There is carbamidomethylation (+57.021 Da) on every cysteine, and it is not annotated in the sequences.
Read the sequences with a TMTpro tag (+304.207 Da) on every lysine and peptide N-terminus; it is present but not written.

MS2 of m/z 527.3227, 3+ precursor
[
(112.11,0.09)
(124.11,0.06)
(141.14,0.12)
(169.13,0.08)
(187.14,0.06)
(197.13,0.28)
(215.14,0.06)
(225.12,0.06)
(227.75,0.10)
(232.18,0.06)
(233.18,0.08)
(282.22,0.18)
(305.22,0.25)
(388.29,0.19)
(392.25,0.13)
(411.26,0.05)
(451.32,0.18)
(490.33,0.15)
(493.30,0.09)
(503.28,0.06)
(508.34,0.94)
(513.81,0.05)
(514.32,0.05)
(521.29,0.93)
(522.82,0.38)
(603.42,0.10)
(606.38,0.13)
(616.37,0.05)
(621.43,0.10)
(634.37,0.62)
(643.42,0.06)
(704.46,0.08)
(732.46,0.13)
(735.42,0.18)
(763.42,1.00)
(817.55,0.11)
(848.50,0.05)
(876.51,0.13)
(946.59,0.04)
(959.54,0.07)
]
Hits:
* SELELT(-18.01)LGK (confidence 90%)
Modifications: dehydration on T6
Chemical formula: C59[13C]14H124N12[15N]4O21
Monoisotopic mass: 1578.9478 Da
Explained intensity: 76%
Bonds covered: 8 of 8
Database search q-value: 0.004
Organism: Homo sapiens
Precursor neutral mass: 1578.946 Da
Residues whose order the peaks leave open: none
Explained peaks: y1 (451.32), y2 (508.34), y3 (621.43), y4 (704.46), y5 (817.55), y6 (946.59), b1 (392.25), b2 (521.29), b3 (634.37), b4 (763.42), b5 (876.51), b6 (959.54), y2-H2O (490.33), y3-H2O (603.42), b2-H2O (503.28), b3-H2O (616.37), a2 (493.30), a3 (606.38), a4 (735.42), a5 (848.50), internal LT(-18.01)-CO (169.13), internal LT(-18.01) (197.13), whole tag (305.22)

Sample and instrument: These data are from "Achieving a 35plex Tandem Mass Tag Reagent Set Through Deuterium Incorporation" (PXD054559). This one is from Homo sapiens. Sample details: material: cells. Cleavage enzyme: trypsin. Fragmentation | HCD.